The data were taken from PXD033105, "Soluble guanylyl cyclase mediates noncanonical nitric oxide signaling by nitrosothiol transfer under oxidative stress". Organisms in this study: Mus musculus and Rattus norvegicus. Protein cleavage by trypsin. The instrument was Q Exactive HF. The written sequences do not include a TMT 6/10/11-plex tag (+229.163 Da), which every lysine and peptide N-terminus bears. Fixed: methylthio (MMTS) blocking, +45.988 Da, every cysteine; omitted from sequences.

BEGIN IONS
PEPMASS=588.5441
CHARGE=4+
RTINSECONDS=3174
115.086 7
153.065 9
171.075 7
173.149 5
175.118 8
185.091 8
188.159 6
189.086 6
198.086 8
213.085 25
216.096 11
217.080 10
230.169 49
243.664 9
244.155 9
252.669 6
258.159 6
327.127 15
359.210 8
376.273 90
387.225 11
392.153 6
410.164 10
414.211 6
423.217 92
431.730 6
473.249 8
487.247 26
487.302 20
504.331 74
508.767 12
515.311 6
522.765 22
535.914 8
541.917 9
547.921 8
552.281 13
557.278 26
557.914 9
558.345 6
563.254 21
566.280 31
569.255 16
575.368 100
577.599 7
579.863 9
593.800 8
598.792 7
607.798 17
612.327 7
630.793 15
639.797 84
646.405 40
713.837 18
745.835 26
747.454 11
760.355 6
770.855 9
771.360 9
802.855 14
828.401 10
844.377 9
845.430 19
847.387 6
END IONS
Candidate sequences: {"ERNTDQASM[+15.9949]PDNTAAQK": "99%"}
Modified residues: oxidation on M9 | Precursor error: -4.9 ppm | Cleavages seen: 13 of 16 | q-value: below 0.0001 | Measured neutral mass: 2350.147 Da
Peak annotations: 376.273 is y1 +K | 504.331 is y2 +Q | 252.669 is y2++ | 575.368 is y3 +A | 646.405 is y4 +A | 747.454 is y5 +T | 359.210 is b1 +E | 515.311 is b2 +R | 258.159 is b2++ | 845.430 is b5 +NTD | 423.217 is b5++ | 487.247 is b6++ +Q | 522.765 is b7++ +A | 566.280 is b8++ +S | 639.797 is b9++ +M[+15.9949] | 745.835 is b11++ +PD | 802.855 is b12++ +N | 487.302 is y2-NH3 | 244.155 is y2-NH3++ | 558.345 is y3-NH3 | 612.327 is b3-NH3 | 828.401 is b5-NH3 | 414.211 is b5-H2O++ | 557.278 is b8-H2O++ | 630.793 is b9-H2O++ | 844.377 is b13-H2O++ | 185.091 is internal PD-CO | 189.086 is internal TD-CO | 198.086 is internal NT-H2O | 213.085 is internal PD | 216.096 is internal NT | 217.080 is internal TD | 327.127 is internal PDN | 230.169 is tag ion